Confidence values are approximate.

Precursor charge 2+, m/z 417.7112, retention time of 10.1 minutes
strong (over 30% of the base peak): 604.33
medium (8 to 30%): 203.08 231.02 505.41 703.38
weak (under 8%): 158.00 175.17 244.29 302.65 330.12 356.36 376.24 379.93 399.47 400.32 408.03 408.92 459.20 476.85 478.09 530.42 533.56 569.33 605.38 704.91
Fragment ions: 175.17 y_1 +R; 376.24 y_3 +NS; 505.41 y_4 +E; 604.33 y_5 +V; 302.65 y_5++; 703.38 y_6 +V; 231.02 b_2 +MV; 330.12 b_3 +V; 459.20 b_4 +E; 203.08 a_2; 408.92 p-H2O++; 605.38 y_5 isotope
Best candidate: MVVENSR
Assignment confidence: very high, 99%
Theoretical neutral mass: 833.4065 Da
Precursor error: +1.6 ppm
Backbone bonds with an ion: 5 of 6
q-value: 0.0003
Protein match: Chaperone protein HtpG (htpG, A0A1F2PP15)
Observed mass: 833.408 Da
Order taken from the database: N5-S6

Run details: Species listed for the study: Acetobacterium wieringae and Anaerotignum neopropionicum DSM 3847. Experimental condition: strain: Acetobacterium wieringae strain JM + Anaerotignum neopropionicum DSM 3847; material: cell pellet; treatment: carbon monoxide with 20 mM acetate; medium: basal medium with 1 mM formate, 0.1 g/L yeast extract, 20 mM acetate, CO/N2/CO2 (50:30:20) headspace; time: day 4; extract: SDS lysate, in-gel trypsin digest; fraction: gel slice 1. The enzyme used for digestion was trypsin. MS instrument: LTQ Orbitrap | fragmentation: CID. The fragment scans are low resolution (about ±0.5 m/z).